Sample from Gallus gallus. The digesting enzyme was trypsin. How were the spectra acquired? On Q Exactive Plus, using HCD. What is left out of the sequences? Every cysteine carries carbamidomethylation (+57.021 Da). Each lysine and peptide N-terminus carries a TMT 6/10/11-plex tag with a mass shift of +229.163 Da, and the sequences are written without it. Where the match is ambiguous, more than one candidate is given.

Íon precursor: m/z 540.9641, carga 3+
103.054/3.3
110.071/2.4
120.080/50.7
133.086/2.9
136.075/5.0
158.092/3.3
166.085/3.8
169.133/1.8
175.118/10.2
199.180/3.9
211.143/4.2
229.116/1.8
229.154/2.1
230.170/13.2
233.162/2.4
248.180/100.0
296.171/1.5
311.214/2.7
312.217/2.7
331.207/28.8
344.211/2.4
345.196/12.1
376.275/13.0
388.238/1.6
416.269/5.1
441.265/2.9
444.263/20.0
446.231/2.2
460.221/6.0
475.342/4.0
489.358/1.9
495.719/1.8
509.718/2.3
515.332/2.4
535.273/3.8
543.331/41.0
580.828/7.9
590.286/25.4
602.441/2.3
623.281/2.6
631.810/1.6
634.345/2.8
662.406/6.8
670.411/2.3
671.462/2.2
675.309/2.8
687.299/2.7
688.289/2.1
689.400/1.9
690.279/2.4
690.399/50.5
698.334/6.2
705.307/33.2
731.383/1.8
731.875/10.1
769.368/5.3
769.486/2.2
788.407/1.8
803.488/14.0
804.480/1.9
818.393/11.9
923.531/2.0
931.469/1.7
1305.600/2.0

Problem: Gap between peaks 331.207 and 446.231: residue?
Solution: The residue matching the gap of 115.024 is aspartate (D), residue mass 115.027.

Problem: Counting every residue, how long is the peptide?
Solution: Length: 13 residues.

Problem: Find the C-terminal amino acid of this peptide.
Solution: Arginine, written R.

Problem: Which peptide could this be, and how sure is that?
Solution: {"DVVFLIDGSDGVR": 0.99}

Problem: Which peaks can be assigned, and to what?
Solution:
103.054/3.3 [?]
110.071/2.4 [?]
120.080/50.7 [F immonium]
133.086/2.9 [?]
136.075/5.0 [?]
158.092/3.3 [y1-17]
166.085/3.8 [?]
169.133/1.8 [?]
175.118/10.2 [y1]
199.180/3.9 [?]
211.143/4.2 [?]
229.116/1.8 [internal ID]
229.154/2.1 [?]
230.170/13.2 [tag ion]
233.162/2.4 [?]
248.180/100.0 [?]
296.171/1.5 [?]
311.214/2.7 [?]
312.217/2.7 [?]
331.207/28.8 [y3]
344.211/2.4 [?]
345.196/12.1 [b1]
376.275/13.0 [?]
388.238/1.6 [?]
416.269/5.1 [a2]
441.265/2.9 [?]
444.263/20.0 [b2]
446.231/2.2 [y4]
460.221/6.0 [?]
475.342/4.0 [?]
489.358/1.9 [?]
495.719/1.8 [?]
509.718/2.3 [?]
515.332/2.4 [a3]
535.273/3.8 [?]
543.331/41.0 [b3]
580.828/7.9 [?]
590.286/25.4 [y6]
602.441/2.3 [?]
623.281/2.6 [?]
631.810/1.6 [?]
634.345/2.8 [?]
662.406/6.8 [a4]
670.411/2.3 [?]
671.462/2.2 [?]
675.309/2.8 [?]
687.299/2.7 [y7-18]
688.289/2.1 [y7-17]
689.400/1.9 [?]
690.279/2.4 [?]
690.399/50.5 [b4]
698.334/6.2 [?]
705.307/33.2 [y7]
731.383/1.8 [?]
731.875/10.1 [?]
769.368/5.3 [?]
769.486/2.2 [?]
788.407/1.8 [?]
803.488/14.0 [b5]
804.480/1.9 [?]
818.393/11.9 [y8]
923.531/2.0 [?]
931.469/1.7 [y9]
1305.600/2.0 [?]

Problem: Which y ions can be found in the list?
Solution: y1, y3, y4, y6, y7, y8 and y9.

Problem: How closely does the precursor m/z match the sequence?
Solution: The error is -1.1 ppm relative to the theoretical m/z of 540.9647.

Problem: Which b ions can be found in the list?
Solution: b1, b2, b3, b4 and b5.